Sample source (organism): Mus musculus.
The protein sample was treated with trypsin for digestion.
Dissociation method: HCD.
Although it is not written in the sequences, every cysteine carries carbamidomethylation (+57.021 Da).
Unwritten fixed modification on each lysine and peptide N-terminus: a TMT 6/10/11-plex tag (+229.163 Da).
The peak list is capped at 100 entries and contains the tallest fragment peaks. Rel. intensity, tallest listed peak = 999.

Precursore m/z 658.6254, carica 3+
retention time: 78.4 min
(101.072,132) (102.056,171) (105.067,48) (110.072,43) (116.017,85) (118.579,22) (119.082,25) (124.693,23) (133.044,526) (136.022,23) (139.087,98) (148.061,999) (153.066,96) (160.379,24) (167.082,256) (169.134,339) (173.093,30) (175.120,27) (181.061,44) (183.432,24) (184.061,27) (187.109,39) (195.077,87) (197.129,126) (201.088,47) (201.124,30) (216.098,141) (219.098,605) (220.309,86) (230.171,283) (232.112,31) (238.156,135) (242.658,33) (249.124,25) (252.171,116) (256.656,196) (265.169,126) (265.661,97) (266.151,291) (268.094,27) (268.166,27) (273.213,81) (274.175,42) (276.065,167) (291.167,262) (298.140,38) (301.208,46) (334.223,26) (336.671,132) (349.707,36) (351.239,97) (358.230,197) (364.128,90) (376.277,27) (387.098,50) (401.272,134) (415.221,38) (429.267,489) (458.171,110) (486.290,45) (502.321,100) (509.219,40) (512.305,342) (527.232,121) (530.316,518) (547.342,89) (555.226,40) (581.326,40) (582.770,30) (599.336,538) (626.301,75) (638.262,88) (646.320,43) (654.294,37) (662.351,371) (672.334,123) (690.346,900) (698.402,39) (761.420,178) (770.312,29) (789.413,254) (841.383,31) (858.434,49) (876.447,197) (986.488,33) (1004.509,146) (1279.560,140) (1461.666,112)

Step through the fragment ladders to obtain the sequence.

Given a precursor m/z of 658.6254 and a charge of 3+, the neutral mass equals 1972.854 Da.

We read the y series from the C-terminus, starting from water plus a proton (19.018):
y1 148.061: +129.043 = E
y2 219.098: +71.037 = A
y4 415.221: +196.123 = maybe P + V; order not shown
Whole peptide (MH+) minus the last y ion: 1558.64 = a stretch of undetermined residues

b ions, from the N-terminus, starting at a proton (1.007):
b1 301.208: +300.201 = A with the terminal +229.16
b2 358.230: +57.022 = G
b3 429.267: +71.037 = A
b4 530.316: +101.049 = T
b5 690.346: +160.030 = C(+57.02)
b6 789.413: +99.067 = V
b7 876.447: +87.034 = S
b8 1004.509: +128.062 = Q
b10 1279.560: +275.051 = maybe C(+57.02) + D; order not shown

b 1279.560 plus y 415.221 differs from the neutral mass plus two protons by 280.09 = a stretch of undetermined residues

These steps get as far as AGATCVSQ{275.051}{280.09}{196.123}AE, leaving the gaps open.

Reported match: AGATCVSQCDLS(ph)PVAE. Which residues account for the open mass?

275.051 = C(cam)D (calculated 275.058)
280.09 = LS(ph) (calculated 280.082)
196.123 = PV (calculated 196.121)
Calculated mass 1972.847 Da; observed 1972.854 Da.

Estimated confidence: very high, 99%
Matched peaks: 101.07 (immonium Q); 102.06 (immonium E); 133.04 (immonium C(cam)); 148.06 (y1); 169.13 (internal PV-CO); 173.09 (internal AT); 187.11 (internal VS); 197.13 (internal PV); 201.09 (y2-H2O); 216.10 (internal SQ); 219.10 (y2); 230.17 (intact tag); 268.17 (internal PVA); 273.21 (a1); 276.07 (internal CD); 301.21 (b1); 358.23 (b2); 364.13 (internal S(ph)PV); 401.27 (a3); 415.22 (y4); 429.27 (b3); 502.32 (a4); 512.31 (b4-H2O); 530.32 (b4); 662.35 (a5); 672.33 (b5-H2O); 690.35 (b5); 761.42 (a6); 789.41 (b6); 858.43 (b7-H2O); 876.45 (b7); 986.49 (b8-H2O); 1004.51 (b8); 1279.56 (b10); 1461.67 (b12-H3PO4)